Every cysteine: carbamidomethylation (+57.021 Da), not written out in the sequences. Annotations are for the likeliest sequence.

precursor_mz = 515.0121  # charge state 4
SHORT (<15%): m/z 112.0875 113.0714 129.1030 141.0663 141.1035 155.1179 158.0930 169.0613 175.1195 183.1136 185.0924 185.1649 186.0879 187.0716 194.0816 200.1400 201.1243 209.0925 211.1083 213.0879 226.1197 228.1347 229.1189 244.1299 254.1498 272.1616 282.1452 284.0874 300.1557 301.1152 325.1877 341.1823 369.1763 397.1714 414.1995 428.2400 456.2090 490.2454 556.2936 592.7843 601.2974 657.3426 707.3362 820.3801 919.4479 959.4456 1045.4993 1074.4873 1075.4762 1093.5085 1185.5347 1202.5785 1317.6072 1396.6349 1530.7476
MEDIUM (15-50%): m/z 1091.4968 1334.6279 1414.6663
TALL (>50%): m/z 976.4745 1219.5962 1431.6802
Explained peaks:
| m/z | ion |
|---|---|
| 175.1195 | y1 +R |
| 919.4479 | y7 |
| 976.4745 | y8 +G |
| 1091.4968 | y9 +N[+0.9840] |
| 1219.5962 | y10 +K |
| 1334.6279 | y11 +D |
| 1431.6802 | y12 +P |
| 1530.7476 | y13 +V |
| 228.1347 | b2 +LN |
| 414.1995 | b4 +AD |
| 158.0930 | y1-NH3 |
| 428.2400 | y3-NH3 |
| 556.2936 | y4-NH3 |
| 657.3426 | y5-NH3 |
| 959.4456 | y8-NH3 |
| 1074.4873 | y9-NH3 |
| 1202.5785 | y10-NH3 |
| 601.2974 | y10-H2O++ |
| 1317.6072 | y11-NH3 |
| 707.3362 | y12-H2O++ |
| 211.1083 | b2-NH3 |
| 282.1452 | b3-NH3 |
| 397.1714 | b4-NH3 |
| 200.1400 | a2 |
| 185.0924 | int(PD-CO) |
| 186.0879 | int(NA) |
| 187.0716 | int(AD) |
| 201.1243 | int(DI-CO) |
| 213.0879 | int(PD) |
| 229.1189 | int(DI) |
| 244.1299 | int(DK) |
| 300.1557 | int(ADI) |
| 301.1152 | int(NAD) |
| 341.1823 | int(PDK) |
| 456.2090 | int(PDKN[+0.9840]) |
| 112.0875 | Imm-R-NH3 |
Possible peptides:
* LNADIVPDKN[+0.9840]GNMTQNRR	0.95
Modified residues: deamidation on N10
Chemical formula: C83H141N29O30S
Theoretical neutral mass: 2056.0120 Da
Error: +3.5 ppm
Share of listed intensity explained: 83%
Backbone bonds with an ion: 10 of 17
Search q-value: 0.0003

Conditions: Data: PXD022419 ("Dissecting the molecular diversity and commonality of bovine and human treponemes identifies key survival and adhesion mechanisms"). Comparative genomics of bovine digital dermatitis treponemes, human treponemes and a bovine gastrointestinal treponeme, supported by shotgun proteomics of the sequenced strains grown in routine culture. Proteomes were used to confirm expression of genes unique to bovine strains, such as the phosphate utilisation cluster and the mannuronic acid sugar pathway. Recorded for this sample: material: cell pellet. Enzyme used for proteolysis: trypsin. These spectra were measured on Q Exactive.